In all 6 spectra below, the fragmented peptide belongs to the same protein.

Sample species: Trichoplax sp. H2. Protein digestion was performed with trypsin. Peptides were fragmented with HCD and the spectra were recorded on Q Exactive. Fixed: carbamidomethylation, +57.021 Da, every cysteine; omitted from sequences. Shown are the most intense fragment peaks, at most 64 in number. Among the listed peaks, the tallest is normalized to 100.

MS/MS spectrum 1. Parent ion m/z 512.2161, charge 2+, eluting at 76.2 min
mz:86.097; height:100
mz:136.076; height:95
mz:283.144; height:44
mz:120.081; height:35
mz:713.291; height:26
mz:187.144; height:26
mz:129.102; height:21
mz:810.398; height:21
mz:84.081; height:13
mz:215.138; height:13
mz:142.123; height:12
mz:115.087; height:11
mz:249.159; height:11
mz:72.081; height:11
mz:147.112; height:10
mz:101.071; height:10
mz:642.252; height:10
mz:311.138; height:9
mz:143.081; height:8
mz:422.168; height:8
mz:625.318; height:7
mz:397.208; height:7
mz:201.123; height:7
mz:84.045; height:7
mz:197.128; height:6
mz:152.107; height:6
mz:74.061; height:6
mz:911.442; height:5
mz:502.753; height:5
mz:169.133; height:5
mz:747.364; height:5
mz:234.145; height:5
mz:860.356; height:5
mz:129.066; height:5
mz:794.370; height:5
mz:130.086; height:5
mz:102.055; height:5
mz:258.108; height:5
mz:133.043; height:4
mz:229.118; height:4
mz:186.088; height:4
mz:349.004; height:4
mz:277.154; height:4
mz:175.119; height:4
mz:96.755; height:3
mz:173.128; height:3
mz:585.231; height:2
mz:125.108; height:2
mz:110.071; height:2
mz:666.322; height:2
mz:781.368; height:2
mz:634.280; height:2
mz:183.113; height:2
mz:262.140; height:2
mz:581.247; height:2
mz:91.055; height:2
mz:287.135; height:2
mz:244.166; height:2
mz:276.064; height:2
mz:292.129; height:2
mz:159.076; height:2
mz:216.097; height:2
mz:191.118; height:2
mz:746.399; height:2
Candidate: YFAGYCDK
Conf.: secure, 99%
Assignments:
- 84.08: imm. K-17
- 120.08: imm. F
- 129.10: y1-18
- 130.09: y1-17
- 133.04: imm. C(cam)
- 136.08: imm. Y
- 147.11: y1
- 262.14: y2
- 283.14: a2
- 292.13: internal AGY
- 311.14: b2
- 422.17: y3
- 585.23: y4
- 642.25: y5
- 713.29: y6
- 860.36: y7
Looks chimeric with: LTGQLDYSK, 2+, precursor 512.77. Ions: b2 215.14, y2 234.15, y3 397.21, y5 625.32, y7 810.40, y8 911.44

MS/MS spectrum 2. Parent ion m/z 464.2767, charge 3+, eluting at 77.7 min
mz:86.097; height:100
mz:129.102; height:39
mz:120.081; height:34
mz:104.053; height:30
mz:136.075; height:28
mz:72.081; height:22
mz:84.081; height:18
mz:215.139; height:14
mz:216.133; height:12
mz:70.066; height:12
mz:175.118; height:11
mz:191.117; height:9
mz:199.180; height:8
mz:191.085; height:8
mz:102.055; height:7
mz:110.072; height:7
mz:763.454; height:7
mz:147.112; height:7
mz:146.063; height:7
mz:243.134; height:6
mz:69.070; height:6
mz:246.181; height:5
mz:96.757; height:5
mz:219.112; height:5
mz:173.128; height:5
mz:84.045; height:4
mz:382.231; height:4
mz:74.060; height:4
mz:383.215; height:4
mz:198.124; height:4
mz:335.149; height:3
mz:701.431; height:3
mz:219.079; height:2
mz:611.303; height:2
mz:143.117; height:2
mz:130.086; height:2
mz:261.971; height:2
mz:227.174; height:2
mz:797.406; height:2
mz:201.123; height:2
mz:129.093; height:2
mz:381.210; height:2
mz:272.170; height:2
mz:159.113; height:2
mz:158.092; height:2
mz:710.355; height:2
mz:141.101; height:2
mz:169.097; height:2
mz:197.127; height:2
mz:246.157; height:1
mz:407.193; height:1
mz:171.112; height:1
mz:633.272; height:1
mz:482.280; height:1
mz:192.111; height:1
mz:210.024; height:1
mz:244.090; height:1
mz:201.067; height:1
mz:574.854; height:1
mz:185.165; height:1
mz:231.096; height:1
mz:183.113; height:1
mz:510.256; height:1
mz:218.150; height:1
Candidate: IEGLSKPAIVHAR
Conf.: secure, 99%
Assignments:
- 70.07: imm. P
- 72.08: imm. V
- 84.05: imm. E-18
- 84.08: imm. K-17
- 86.10: imm. L/I
- 102.06: imm. E
- 110.07: imm. H
- 158.09: y1-17
- 175.12: y1
- 192.11: y3^2
- 215.14: a2
- 243.13: b2
- 246.16: y2
- 382.23: y7^2
- 383.22: y3
- 482.28: y4
- 574.85: y11^2
- 763.45: y7

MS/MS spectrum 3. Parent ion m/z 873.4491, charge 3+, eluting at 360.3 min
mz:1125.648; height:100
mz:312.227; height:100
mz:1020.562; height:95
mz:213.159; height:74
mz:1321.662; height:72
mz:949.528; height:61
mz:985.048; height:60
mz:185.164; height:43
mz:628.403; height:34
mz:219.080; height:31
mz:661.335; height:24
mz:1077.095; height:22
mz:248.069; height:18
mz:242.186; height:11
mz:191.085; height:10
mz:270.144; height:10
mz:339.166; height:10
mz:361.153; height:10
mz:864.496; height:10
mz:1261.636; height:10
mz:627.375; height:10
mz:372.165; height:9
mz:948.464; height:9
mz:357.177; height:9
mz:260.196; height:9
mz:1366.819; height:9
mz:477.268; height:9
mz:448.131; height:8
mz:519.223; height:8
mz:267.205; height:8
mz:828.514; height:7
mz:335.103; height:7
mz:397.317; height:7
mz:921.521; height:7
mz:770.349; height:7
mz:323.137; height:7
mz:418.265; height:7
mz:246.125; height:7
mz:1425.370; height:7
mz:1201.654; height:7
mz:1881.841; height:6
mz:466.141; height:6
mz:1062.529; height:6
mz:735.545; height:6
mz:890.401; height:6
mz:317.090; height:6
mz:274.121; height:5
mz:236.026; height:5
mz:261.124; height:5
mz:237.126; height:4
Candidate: MSSCLAAGNTCVLKPAEVTPLSALK
Conf.: secure, 99%
Assignments:
- 185.16: internal VL-28
- 191.09: a2
- 213.16: internal VL
- 219.08: b2
- 242.19: y2-18
- 246.13: internal CL-28
- 248.07: internal SC
- 260.20: y2
- 274.12: internal CL
- 317.09: internal SSC-18
- 335.10: internal SSC
- 361.15: internal SCL
- 418.27: y4
- 448.13: b4-18
- 466.14: b4
- 627.38: y12^2
- 628.40: y6
- 828.51: y8
- 949.53: y18^2
- 985.05: y19^2
- 1020.56: y20^2
- 1077.10: y21^2
- 1125.65: y11
- 1366.82: y13

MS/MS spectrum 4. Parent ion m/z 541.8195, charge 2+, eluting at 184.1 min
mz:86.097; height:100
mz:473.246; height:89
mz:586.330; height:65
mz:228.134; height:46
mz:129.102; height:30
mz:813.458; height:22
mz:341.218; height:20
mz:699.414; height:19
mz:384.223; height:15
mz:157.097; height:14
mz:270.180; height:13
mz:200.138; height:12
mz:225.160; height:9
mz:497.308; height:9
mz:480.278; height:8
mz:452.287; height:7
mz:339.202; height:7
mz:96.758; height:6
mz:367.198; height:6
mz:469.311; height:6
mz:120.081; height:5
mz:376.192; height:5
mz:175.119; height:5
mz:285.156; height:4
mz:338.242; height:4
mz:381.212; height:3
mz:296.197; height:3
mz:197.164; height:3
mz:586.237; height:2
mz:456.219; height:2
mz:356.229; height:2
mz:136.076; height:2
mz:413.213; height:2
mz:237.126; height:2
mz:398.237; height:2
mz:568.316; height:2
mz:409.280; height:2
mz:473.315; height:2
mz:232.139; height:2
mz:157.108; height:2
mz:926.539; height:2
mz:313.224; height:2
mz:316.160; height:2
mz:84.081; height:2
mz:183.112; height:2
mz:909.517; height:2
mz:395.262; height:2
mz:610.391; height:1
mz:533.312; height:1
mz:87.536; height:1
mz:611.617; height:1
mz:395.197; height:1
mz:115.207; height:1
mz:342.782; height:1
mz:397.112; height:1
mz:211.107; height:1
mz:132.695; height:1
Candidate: GVINILPGSGR
Conf.: secure, 99%
Assignments:
- 86.10: imm. L/I
- 129.10: a2
- 157.10: b2
- 157.11: y1-18
- 175.12: y1
- 200.14: internal IN-28
- 228.13: internal IN
- 232.14: y2
- 237.13: y5^2
- 270.18: b3
- 285.16: y6-17^2
- 341.22: internal INI
- 356.23: a4
- 367.20: b4-17
- 376.19: y4
- 384.22: b4
- 456.22: y5-17
- 469.31: a5
- 473.25: y5
- 480.28: b5-17
- 497.31: b5
- 568.32: y6-18
- 586.33: y6
- 610.39: b6
- 699.41: y7
- 813.46: y8
- 909.52: y9-17
- 926.54: y9

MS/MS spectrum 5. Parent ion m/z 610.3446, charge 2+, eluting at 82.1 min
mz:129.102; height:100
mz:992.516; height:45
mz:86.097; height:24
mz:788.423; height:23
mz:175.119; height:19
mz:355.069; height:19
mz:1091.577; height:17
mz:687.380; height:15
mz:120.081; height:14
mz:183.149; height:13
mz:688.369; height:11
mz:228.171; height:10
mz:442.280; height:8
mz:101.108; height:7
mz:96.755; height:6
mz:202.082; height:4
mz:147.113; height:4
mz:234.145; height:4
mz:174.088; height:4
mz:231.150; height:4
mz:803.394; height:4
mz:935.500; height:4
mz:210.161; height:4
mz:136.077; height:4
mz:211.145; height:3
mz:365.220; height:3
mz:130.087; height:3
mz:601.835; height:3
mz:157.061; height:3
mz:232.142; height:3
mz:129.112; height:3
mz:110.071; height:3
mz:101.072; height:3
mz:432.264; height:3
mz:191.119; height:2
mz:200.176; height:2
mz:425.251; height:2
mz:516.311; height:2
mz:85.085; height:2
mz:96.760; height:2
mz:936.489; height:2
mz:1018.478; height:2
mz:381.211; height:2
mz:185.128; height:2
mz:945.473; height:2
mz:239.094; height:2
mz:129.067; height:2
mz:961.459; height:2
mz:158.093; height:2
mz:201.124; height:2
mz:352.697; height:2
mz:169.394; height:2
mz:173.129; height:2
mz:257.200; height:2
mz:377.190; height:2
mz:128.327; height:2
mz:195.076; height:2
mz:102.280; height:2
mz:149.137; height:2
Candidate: KVGFTGSTPIGR
Conf.: secure, 99%
Assignments:
- 86.10: imm. L/I
- 101.11: a1
- 120.08: imm. F
- 158.09: y1-17
- 175.12: y1
- 200.18: a2
- 210.16: b2-18
- 211.15: b2-17
- 228.17: b2
- 232.14: y2
- 257.20: a3
- 425.25: y4-17
- 432.26: b4
- 442.28: y4
- 601.84: prec-17^2
- 687.38: y7
- 788.42: y8
- 935.50: y9
- 992.52: y10
- 1091.58: y11

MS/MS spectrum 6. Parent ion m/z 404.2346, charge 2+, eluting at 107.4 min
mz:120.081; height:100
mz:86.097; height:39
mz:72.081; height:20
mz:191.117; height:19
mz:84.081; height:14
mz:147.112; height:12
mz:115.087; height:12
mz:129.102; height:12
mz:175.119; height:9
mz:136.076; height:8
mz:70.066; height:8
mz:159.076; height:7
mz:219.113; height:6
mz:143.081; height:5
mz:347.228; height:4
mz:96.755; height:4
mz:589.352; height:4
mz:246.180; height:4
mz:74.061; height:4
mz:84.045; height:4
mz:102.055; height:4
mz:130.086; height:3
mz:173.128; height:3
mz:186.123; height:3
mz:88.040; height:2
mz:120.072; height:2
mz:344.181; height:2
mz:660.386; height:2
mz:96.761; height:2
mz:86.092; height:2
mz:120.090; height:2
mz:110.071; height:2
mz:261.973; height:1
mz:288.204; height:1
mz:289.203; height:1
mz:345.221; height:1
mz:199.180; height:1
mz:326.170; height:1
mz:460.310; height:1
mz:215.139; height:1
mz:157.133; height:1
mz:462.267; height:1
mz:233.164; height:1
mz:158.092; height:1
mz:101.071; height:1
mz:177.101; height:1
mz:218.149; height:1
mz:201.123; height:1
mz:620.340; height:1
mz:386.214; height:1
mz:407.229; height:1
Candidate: FAELTVK
Conf.: secure, 99%
Assignments:
- 72.08: imm. V
- 74.06: imm. T
- 84.05: imm. E-18
- 84.08: imm. K-17
- 86.10: imm. L/I
- 102.06: imm. E
- 120.08: imm. F
- 129.10: y1-18
- 130.09: y1-17
- 147.11: y1
- 173.13: internal TV-28
- 191.12: a2
- 201.12: internal TV
- 215.14: internal LT
- 219.11: b2
- 246.18: y2
- 326.17: internal ELT-18
- 344.18: internal ELT
- 347.23: y3
- 460.31: y4
- 589.35: y5
- 660.39: y6

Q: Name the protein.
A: 10-formyltetrahydrofolate dehydrogenase (TRIADDRAFT_37496, B3RUH8, Trichoplax adhaerens).

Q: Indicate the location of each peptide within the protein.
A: IEGLSKPAIVHAR (284-296), YFAGYCDK (550-557), MSSCLAAGNTCVLKPAEVTPLSALK (602-626), FAELTVK (627-633), GVINILPGSGR (639-649), KVGFTGSTPIGR (663-674).

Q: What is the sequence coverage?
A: Of the 921 residues in the protein, the peptides cover 76, or 8%.